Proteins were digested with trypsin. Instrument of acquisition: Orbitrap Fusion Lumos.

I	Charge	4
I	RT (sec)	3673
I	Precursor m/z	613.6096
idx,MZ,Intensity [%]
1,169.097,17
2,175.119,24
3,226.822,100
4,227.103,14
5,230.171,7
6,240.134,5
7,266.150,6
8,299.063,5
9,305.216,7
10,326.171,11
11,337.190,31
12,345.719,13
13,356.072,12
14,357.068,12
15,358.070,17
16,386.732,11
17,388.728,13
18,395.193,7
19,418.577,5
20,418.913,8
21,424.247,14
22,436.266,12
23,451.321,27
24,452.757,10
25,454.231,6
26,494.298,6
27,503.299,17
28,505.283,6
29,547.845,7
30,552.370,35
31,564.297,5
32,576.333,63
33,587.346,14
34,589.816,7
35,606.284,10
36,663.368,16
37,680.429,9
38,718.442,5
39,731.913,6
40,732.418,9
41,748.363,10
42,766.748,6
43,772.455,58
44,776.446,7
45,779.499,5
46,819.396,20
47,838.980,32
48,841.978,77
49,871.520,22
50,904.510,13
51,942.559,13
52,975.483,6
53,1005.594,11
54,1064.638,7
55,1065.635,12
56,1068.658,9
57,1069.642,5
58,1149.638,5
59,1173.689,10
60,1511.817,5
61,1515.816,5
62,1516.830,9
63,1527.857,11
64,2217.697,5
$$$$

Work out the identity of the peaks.
576.33 (b3), 772.46 (b5), 552.37 (y2), 337.19 (int(APAP)), 451.32 (y1), 871.52 (b6), 503.30 (y6 2+), 587.35 (y8 2+), 942.56 (b7), 1005.59 (y6), 326.17 (int(PEV)), 1173.69 (y8), 680.43 (y3), 395.19 (int(PAPE)), 305.22 (whole tag), 494.30 (y6-H2O 2+), 266.15 (int(PAP)), 505.28 (int(PAPAPA)), 454.23 (int(PEVQ)), 240.13 (int(AAP)), 779.50 (y4)

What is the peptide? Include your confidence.
[+304.2071]-EAAPVVAPAPAPAPEVQTK[+304.2071] (prob. 0.99)

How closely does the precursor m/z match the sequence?
The calculated m/z is 613.6080, so the error is +2.6 ppm.

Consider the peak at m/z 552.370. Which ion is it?
What appears at m/z 552.370 is y2, namely the last 2 residues (TK), charge 1+.